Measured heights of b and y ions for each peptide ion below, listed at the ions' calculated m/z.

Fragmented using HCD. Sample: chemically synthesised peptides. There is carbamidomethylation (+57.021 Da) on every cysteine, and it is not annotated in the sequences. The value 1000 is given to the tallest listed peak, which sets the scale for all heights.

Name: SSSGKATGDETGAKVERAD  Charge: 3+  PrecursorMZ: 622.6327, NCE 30
	134.045	90 y1
	175.071	90 b2
	359.198	160 y6^2
	361.183	80 y3
	394.717	110 y7^2
	423.227	200 y8^2
	447.220	50 b5
	473.751	520 y9^2
	490.226	220 y4
	518.257	60 b6
	538.273	320 y10^2
	589.294	650 y5
	595.786	60 y11^2
	624.297	410 y12^2
	674.821	820 y13^2
	710.339	1000 y14^2
	717.389	250 y6
	753.358	40 b16^2
	774.387	150 y15^2
	788.426	100 y7
	791.353	90 b9
	802.897	220 y16^2
	845.448	300 y8
	846.413	220 y17^2
	920.396	110 b10
	946.495	90 y9
	1078.465	40 b12
	1149.502	40 b13
	1247.586	50 y12

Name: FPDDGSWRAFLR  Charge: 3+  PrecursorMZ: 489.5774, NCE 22
	245.128	79 b2
	475.182	16 b4
	496.775	127 y8^2
	554.288	127 y9^2
	611.802	714 y10^2
	660.328	1000 y11^2

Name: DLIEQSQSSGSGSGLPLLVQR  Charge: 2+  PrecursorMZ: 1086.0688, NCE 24
	175.119	90 y1
	229.118	90 b2
	303.178	320 y2
	342.202	110 b3
	402.246	280 y3
	471.245	80 b4
	515.330	200 y4
	599.304	80 b5
	628.414	20 y5
	686.336	80 b6
	725.467	1000 y6
	786.921	10 y16^2
	814.394	60 b7
	838.551	40 y7
	850.950	60 y17^2
	895.572	140 y8
	901.426	80 b8
	915.471	60 y18^2
	972.013	20 y19^2
	982.604	70 y9
	988.458	30 b9
	1039.626	150 y10
	1045.480	20 b10
	1126.658	70 y11
	1132.512	40 b11
	1183.679	170 y12
	1189.533	20 b12
	1270.711	150 y13
	1276.565	20 b13
	1333.587	20 b14
	1357.743	190 y14
	1446.671	120 b15
	1485.802	60 y15
	1572.834	110 y16
	1656.807	20 b17
	1700.893	20 y17
	1769.892	20 b18
	1829.935	20 y18
	1868.960	20 b19

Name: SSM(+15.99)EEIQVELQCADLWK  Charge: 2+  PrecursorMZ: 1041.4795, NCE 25
	147.113	90 y1
	322.107	80 b3
	333.192	160 y2
	446.276	90 y3
	451.149	160 b4
	561.303	100 y4
	580.192	450 b5
	632.340	90 y5
	693.276	340 b6
	792.371	320 y6
	821.335	200 b7
	920.429	590 y7
	1033.514	390 y8
	1049.446	130 b9
	1162.556	1000 y9
	1261.625	570 y10
	1389.683	760 y11
	1502.767	310 y12
	1631.810	110 y13
	1760.852	40 y14

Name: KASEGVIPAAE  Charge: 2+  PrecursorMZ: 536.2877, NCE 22
	148.060	358 y1
	200.139	38 b2
	219.098	358 y2
	290.135	19 y3
	387.187	1000 y4
	391.724	94 b8^2
	427.243	132 b9^2
	462.761	151 b10^2
	500.271	132 y5
	572.304	132 b6
	685.388	868 b7
	853.478	340 b9
	924.515	283 b10

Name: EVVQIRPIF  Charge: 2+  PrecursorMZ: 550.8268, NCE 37
	166.086	300 y1
	229.118	760 b2
	279.170	40 y2
	328.187	60 b3
	363.219	40 b6^2
	376.223	250 y3
	456.245	30 b4
	532.324	530 y4
	645.408	830 y5
	773.467	1000 y6
	872.535	860 y7
	971.604	20 y8

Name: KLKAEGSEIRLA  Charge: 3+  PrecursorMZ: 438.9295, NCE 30
	203.139	40 y2
	236.666	40 y4^2
	242.186	200 b2
	285.684	30 b5^2
	301.187	10 y5^2
	314.195	20 b6^2
	344.703	70 y6^2
	357.711	30 b7^2
	359.240	350 y3
	370.281	20 b3
	422.232	50 b8^2
	441.318	20 b4
	472.324	1000 y4
	478.774	10 b9^2
	537.301	340 y10^2
	556.825	40 b10^2
	570.361	30 b5
	593.843	600 y11^2
	601.367	560 y5
	613.367	10 b11^2
	627.382	30 b6
	688.399	230 y6
	714.414	40 b7
	745.420	350 y7
	843.457	30 b8
	874.463	80 y8
	945.500	240 y9

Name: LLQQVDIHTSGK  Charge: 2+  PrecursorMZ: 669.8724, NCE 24
	147.113	20 y1
	204.134	50 y2
	227.175	260 b2
	291.166	100 y3
	355.234	250 b3
	392.214	170 y4
	483.293	150 b4
	492.759	20 y9^2
	529.273	190 y5
	556.788	1000 y10^2
	582.361	160 b5
	613.330	370 y11^2
	642.357	170 y6
	697.388	100 b6
	757.384	520 y7
	810.472	50 b7
	856.452	410 y8
	947.531	120 b8
	984.511	590 y9
	1048.579	70 b9
	1112.569	360 y10
	1135.611	40 b10
	1192.632	10 b11
	1225.654	20 y11

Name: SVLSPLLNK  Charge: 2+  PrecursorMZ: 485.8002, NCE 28
	147.113	10 y1
	187.108	510 b2
	261.156	90 y2
	292.692	150 y5^2
	300.192	100 b3
	336.208	20 y6^2
	374.240	80 y3
	387.224	40 b4
	392.750	20 y7^2
	487.324	20 y4
	584.377	550 y5
	671.409	510 y6
	784.493	1000 y7

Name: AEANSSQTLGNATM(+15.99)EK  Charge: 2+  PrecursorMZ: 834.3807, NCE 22
	147.113	50 y1
	201.087	130 b2
	272.124	70 b3
	276.155	90 y2
	386.167	130 b4
	423.191	130 y3
	473.199	150 b5
	524.238	240 y4
	560.231	60 b6
	595.276	180 y5
	598.285	10 y11^2
	641.801	20 y12^2
	688.290	120 b7
	698.822	210 y13^2
	709.319	160 y6
	734.341	500 y14^2
	766.340	1000 y7
	789.337	130 b8
	798.862	40 y15^2
	879.424	380 y8
	902.421	220 b9
	959.443	50 b10
	980.472	510 y9
	1073.486	80 b11
	1108.530	240 y10
	1144.523	110 b12
	1195.562	340 y11
	1245.571	40 b13
	1282.594	240 y12
	1392.606	40 b14
	1396.637	70 y13
	1467.674	40 y14
	1521.649	50 b15

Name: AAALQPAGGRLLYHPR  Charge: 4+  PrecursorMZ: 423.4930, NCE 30
	143.081	190 b2
	175.119	40 y1
	214.119	70 b3
	272.172	50 y2
	327.203	20 b4
	409.231	30 y3
	412.904	160 y11^3
	534.807	160 y9^2
	570.325	230 y10^2
	572.294	40 y4
	618.852	1000 y11^2
	682.881	130 y12^2
	739.423	20 y13^2
	798.462	20 y6